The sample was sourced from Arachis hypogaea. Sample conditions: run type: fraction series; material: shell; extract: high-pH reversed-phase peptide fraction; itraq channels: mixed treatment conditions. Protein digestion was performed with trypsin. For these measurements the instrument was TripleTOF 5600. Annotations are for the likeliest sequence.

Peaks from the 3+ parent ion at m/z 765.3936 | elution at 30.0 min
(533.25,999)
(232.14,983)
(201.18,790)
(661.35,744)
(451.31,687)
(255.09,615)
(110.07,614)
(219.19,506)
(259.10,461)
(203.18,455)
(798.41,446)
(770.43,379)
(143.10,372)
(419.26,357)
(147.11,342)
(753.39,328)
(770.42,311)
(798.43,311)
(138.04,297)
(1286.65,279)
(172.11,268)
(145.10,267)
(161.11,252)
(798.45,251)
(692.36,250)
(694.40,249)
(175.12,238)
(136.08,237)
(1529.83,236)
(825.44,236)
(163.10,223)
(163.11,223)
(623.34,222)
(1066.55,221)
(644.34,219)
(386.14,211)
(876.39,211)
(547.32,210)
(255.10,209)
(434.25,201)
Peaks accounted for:
- 175.12: y1 +R
- 232.14: y2 +G
- 533.25: y4 +WN[Deamidated]
- 876.39: y7 +DLN[Deamidated]
- 1286.65: y11
- 692.36: y12^2 +P
- 419.26: b1 +[iTRAQ8plex]-N
- 547.32: b2 +Q
- 661.35: b3 +N
- 798.41: b4 +H
- 644.34: b3-NH3
- 770.42: a4
- 110.07: immonium H
Likeliest peptide: [iTRAQ8plex]-NQNHLPPTLVDLN[Deamidated]WN[Deamidated]GR, near certain, 98%
Modified residues: an iTRAQ 8-plex tag on the N-terminus, deamidation on N13 and deamidation on N15; Elemental formula: C94[13C]7H156N29[15N]O31; Calculated monoisotopic mass: 2293.1758 Da; Share of listed intensity explained: 39%; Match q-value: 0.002; Measured neutral mass: 2293.159 Da